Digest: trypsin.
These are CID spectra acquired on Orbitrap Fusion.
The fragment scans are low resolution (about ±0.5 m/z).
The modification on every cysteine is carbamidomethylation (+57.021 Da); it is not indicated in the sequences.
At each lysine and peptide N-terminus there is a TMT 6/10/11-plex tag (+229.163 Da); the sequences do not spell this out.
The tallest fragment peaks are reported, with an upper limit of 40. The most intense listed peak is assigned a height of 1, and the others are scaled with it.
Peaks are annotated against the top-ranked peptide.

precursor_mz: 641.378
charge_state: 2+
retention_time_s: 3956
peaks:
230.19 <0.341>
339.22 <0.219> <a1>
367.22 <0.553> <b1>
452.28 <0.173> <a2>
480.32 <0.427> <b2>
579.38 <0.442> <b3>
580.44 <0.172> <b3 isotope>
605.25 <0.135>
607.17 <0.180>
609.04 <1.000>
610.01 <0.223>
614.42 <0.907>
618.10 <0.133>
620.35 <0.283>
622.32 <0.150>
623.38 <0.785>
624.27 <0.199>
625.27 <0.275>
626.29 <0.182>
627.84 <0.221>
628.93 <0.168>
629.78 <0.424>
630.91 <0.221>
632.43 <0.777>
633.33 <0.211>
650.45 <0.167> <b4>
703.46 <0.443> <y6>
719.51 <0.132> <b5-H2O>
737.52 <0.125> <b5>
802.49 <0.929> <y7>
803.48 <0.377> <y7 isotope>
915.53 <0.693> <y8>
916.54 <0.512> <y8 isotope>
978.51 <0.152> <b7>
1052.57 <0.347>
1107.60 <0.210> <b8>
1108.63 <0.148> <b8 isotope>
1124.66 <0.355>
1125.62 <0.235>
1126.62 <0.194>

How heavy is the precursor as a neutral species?
1280.741 Da [(m/z − 1.00728) × 2].

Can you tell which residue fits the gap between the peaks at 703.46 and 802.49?
The step is 99.03; valine (V) has residue mass 99.07 and matches it.

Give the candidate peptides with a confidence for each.
HIVASLQER (near certain)

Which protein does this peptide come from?
Palmitoyltransferase ZDHHC5 (ZDHHC5, Q9C0B5), residues 539 to 547.

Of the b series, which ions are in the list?
b1, b2, b3, b4, b5, b7 and b8.

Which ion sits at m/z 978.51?
That peak, m/z 978.51, is b7: the first 7 residues (HIVASLQ), charge 1+.

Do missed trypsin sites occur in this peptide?
None were missed.